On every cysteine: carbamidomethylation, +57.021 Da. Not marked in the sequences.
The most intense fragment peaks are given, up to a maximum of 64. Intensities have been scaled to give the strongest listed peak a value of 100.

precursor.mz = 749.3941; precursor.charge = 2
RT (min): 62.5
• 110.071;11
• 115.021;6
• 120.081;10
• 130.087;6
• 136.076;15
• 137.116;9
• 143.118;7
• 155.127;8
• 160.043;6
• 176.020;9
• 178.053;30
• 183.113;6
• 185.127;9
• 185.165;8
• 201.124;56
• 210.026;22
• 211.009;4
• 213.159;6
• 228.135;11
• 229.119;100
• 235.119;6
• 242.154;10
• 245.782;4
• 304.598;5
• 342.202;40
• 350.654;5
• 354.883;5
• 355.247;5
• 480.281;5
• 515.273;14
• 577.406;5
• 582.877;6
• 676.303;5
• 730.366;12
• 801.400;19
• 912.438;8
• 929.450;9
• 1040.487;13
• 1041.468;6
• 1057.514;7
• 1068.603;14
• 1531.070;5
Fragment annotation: 155.127 y1 +K(+8) | 355.247 y3 +LS | 515.273 y4 +C | 730.366 y6 +SQ | 801.400 y7 +A | 929.450 y8 +Q | 1057.514 y9 +Q | 229.119 b2 +DL | 342.202 b3 +L | 137.116 y1-H2O | 912.438 y8-NH3 | 1040.487 y9-NH3 | 201.124 a2 | 185.165 internal-LV-CO | 213.159 internal-LV | 228.135 internal-VQ
Peptide call: DLLVQQASQCLSK(+8)
Estimated probability: 0.99
Mods: a heavy SILAC label on K13
Precursor mass error: -0.8 ppm
Matched intensity: 60%
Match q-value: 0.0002
Protein's organism: Homo sapiens
Observed mass: 1496.774 Da
Order not shown by the fragments: D1-L2, S8-Q9, L11-S12

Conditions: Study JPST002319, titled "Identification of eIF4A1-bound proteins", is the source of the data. The sample analysed here came from Homo sapiens. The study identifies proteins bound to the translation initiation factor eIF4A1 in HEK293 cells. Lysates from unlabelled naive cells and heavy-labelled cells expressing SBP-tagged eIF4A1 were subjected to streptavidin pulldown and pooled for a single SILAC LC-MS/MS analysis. Sample details: strain: HEK293; material: cells; extract: streptavidin pulldown; silac mix: light naive cells vs heavy SBP-tagged eIF4A1-expressing cells. Cleaved with trypsin. Note that the instrument was Q Exactive.